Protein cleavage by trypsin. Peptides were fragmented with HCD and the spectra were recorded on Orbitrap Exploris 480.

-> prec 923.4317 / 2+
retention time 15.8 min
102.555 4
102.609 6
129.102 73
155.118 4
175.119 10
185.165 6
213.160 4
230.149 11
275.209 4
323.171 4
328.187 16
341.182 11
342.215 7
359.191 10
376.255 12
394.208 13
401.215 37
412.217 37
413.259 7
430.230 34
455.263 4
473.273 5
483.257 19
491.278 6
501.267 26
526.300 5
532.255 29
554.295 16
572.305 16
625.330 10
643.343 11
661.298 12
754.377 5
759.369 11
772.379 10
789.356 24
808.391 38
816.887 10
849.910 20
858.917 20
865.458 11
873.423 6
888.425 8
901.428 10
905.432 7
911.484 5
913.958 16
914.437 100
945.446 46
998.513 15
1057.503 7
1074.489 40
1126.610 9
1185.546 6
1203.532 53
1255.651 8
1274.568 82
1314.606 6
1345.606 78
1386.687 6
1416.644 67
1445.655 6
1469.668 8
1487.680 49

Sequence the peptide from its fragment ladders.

The precursor ion (m/z 923.4317, charge 2+) has a neutral mass of 1844.849 Da.

Beginning at water plus a proton (19.018), read the y ions from the C-terminus:
y1 175.119: +156.101 = R
y3 401.215: +226.096 = a gap, perhaps E + P
y4 532.255: +131.040 = M
y5 661.298: +129.043 = E
y6 789.356: +128.058 = Q
y7 888.425: +99.069 = V
y8 945.446: +57.021 = G
y9 1074.489: +129.043 = E
y10 1203.532: +129.043 = E
y11 1274.568: +71.036 = A
y12 1345.606: +71.038 = A
y13 1416.644: +71.038 = A
y14 1487.680: +71.036 = A
Difference between MH+ and the last y ion: 358.18 = a gap (residues unknown)

Reading the b ions from the N-terminus, with a proton (1.007) as the start:
b 359.191: +358.184 = a gap (residues unknown)
b 430.230: +71.039 = A
b 501.267: +71.037 = A
b 572.305: +71.038 = A
b 643.343: +71.038 = A
b 772.379: +129.036 = E
b 901.428: +129.049 = E
b 1314.606: +413.178 = a gap (residues unknown)
b 1445.655: +131.049 = M
From the last b ion to the whole peptide (MH+, less water): 382.19 = a gap (residues unknown)

The steps fix [gap 358.184]AAAAEEGVQEM[gap 226.096]R, where a mass stands for residues that they leave open.

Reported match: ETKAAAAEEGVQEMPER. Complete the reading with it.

358.184 = ETK (calculated 358.185)
226.096 = PE (calculated 226.095)
The whole peptide comes to 1844.857 Da, against 1844.849 measured.

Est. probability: 99%
Interpreted peaks:
m/z 175.119: y1
m/z 230.149: int. TK
m/z 341.182: b3-H2O
m/z 342.215: int. KAAA
m/z 359.191: b3
m/z 401.215: y3
m/z 412.217: b4-H2O
m/z 430.230: b4
m/z 473.273: a5
m/z 483.257: b5-H2O
m/z 501.267: b5
m/z 532.255: y4
m/z 554.295: b6-H2O
m/z 572.305: b6
m/z 625.330: b7-H2O
m/z 643.343: b7
m/z 661.298: y5
m/z 754.377: b8-H2O
m/z 772.379: b8
m/z 789.356: y6
m/z 808.391: y15^2
m/z 849.910: y16-H2O^2
m/z 858.917: y16^2
m/z 888.425: y7
m/z 901.428: b9
m/z 914.437: parent-H2O^2
m/z 945.446: y8
m/z 1074.489: y9
m/z 1203.532: y10
m/z 1274.568: y11
m/z 1314.606: b13
m/z 1345.606: y12
m/z 1416.644: y13
m/z 1445.655: b14
m/z 1469.668: y14-H2O
m/z 1487.680: y14